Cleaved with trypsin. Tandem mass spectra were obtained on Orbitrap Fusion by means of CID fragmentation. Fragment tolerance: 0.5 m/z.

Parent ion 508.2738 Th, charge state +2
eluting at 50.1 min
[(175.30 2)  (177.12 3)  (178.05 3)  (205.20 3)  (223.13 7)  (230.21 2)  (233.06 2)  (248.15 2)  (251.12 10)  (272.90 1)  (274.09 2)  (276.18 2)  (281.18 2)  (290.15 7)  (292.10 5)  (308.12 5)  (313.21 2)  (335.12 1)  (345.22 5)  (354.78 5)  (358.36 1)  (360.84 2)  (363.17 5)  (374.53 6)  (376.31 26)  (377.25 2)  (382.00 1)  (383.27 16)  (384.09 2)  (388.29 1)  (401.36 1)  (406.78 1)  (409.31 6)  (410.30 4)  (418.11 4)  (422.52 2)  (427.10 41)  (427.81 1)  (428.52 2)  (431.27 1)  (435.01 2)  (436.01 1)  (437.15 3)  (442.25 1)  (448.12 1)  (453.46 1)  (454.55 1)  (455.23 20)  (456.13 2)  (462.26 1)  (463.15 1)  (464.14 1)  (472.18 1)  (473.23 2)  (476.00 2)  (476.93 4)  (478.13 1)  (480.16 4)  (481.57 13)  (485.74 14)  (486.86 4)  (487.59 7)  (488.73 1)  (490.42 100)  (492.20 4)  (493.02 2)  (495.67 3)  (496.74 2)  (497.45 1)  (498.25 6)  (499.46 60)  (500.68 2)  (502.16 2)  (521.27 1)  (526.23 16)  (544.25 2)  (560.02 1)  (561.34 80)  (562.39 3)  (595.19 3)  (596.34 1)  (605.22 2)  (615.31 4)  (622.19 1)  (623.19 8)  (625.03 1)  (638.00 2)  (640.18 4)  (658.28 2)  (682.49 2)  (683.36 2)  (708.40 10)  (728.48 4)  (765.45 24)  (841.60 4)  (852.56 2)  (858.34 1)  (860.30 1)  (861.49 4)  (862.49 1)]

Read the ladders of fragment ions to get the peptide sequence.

Given a precursor m/z of 508.2738 and a charge of 2+, the neutral mass equals 1014.533 Da.

Stepping through the y ions from the C-terminus, beginning from water plus a proton (19.018):
y1 376.31: +357.29 = K(+229.16)
y2 490.42: +114.11 = N
y3 561.34: +70.92 = A
y4 708.40: +147.06 = F
y5 765.45: +57.05 = G
The last y ion falls 250.09 short of MH+, which corresponds to a gap (could be H + L/I, or S + Y, in either order)

With a proton (1.007) as the starting point, the b ladder from the N-terminus reads:
b2 251.12: +250.11 = a gap (could be H + L/I, or S + Y, in either order)
b3 308.12: +57.00 = G
b4 455.23: +147.11 = F
b5 526.23: +71.00 = A
b6 640.18: +113.95 = N
What remains between the final b ion and the whole peptide (MH+, less water)? 357.35 = K(+229.16)

Putting the steps together: [250.11]GFANK(+229.16). This is not a full sequence.

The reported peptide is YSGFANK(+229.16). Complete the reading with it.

- YS: calculated 250.095, observed 250.11
Its calculated mass is 1014.534 Da, and the precursor gives 1014.533.

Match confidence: 99%
Explained peaks: 376.31: y1, 490.42: y2, 561.34: y3, 708.40: y4, 765.45: y5, 383.27: y5(2+), 427.10: y6(2+), 251.12: b2, 308.12: b3, 455.23: b4, 526.23: b5, 640.18: b6, 290.15: b3-H2O, 437.15: b4-H2O, 623.19: b6-NH3, 223.13: a2, 498.25: a5, 499.46: precursor-H2O(2+), 377.25: y1 M+1, 456.13: b4 M+1, 562.39: y3 M+1